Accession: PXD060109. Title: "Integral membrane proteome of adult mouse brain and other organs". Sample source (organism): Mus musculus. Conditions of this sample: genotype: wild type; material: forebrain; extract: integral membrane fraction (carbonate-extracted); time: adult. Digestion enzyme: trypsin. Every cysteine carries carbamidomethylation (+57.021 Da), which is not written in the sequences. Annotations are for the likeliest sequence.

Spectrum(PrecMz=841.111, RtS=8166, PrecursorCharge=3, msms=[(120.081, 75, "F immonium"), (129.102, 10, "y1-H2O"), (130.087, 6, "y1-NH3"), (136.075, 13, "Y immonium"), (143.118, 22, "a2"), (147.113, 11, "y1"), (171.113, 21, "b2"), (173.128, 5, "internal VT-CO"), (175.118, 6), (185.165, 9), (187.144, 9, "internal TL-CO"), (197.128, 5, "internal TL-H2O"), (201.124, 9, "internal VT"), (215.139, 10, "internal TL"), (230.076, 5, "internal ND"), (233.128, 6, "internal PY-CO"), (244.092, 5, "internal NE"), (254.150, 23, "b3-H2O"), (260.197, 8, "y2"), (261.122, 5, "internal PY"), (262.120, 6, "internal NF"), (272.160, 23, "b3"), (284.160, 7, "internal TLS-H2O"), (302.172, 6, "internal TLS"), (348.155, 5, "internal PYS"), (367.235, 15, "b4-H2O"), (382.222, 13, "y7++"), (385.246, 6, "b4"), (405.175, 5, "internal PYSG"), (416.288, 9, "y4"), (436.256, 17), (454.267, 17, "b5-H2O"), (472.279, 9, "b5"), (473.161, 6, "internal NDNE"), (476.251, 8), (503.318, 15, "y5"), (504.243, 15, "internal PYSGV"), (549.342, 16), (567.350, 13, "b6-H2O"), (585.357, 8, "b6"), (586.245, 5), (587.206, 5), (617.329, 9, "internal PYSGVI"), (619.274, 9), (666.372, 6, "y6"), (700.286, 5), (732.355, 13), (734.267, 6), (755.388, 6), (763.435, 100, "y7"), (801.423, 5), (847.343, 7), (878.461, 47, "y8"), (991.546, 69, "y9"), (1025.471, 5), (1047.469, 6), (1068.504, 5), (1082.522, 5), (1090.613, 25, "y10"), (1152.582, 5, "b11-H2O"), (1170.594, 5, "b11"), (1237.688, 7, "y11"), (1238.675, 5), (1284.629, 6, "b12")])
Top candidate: AVTLSILNDNENFVLDPYSGVIK
Confidence: 0.99
Modified residues: none
Formula: C114H181N27O37
Monoisotopic mass: 2520.3112 Da
Explained intensity: 83%
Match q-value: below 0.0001
From protein: Protocadherin 9 (Pcdh9, F8VPK8)
Protein positions: 606-628
Precursor neutral mass: 2520.311 Da